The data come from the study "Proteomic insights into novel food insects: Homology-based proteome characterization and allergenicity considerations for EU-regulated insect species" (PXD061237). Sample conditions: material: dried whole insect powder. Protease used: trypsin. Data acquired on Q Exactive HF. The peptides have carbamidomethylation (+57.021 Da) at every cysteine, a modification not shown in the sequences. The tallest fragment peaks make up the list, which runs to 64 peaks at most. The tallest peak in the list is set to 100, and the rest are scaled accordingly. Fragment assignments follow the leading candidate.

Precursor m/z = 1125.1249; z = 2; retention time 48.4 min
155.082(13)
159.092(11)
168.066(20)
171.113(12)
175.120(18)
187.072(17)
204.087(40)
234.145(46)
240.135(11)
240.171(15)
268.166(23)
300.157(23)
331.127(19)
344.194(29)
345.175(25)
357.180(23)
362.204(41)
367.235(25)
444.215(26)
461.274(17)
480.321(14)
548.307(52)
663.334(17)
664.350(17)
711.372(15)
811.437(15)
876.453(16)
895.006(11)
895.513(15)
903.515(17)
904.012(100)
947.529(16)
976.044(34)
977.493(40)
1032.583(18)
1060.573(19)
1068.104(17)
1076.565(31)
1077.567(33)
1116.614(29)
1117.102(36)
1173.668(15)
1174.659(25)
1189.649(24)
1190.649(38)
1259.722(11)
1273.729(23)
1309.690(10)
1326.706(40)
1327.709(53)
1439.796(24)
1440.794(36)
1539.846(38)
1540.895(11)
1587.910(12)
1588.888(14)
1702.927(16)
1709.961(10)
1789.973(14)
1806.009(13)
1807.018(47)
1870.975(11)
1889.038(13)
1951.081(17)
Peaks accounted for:
y2+ +SK: 234.15
y3+ +Q: 362.20
y4+ +V: 461.27
y5+ +S: 548.31
y6+ +D: 663.33
y8+ +NV: 876.45
y9+ +T: 977.49
y10+ +V: 1076.57
y11+ +L: 1189.65
y12+ +H: 1326.71
y13+ +L: 1439.80
y17+: 1806.01
y17++: 903.52
b2+ +DA: 187.07
b3+ +I: 300.16
b4+ +G: 357.18
b5+ +S: 444.22
b8+ +PGI: 711.37
b11+ +VLH: 1060.57
b12+ +L: 1173.67
y3-H2O+: 344.19
y3-NH3+: 345.18
y12-NH3+: 1309.69
y17-NH3++: 895.01
a11+: 1032.58
prec-NH3++: 1116.61
internal PG: 155.08
internal IG: 171.11
internal PGI: 268.17
internal PGIV: 367.24
internal PGIVL: 480.32
y17-NH3++ M+1: 895.51
y10+ M+1: 1077.57
y12+ M+1: 1327.71
y13+ M+1: 1440.79
Candidates, best first:
  DAIGSPGIVLHLVTNVDSVQSK (almost certain, 99%)
Calculated monoisotopic mass: 2248.2063 Da; Intensity explained: 56%; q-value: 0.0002; From protein: Apolipophorins (Q9U943); Precursor neutral mass: 2248.235 Da; Order taken from the database: D1-A2, P6-I8, N15-V16, S21-K22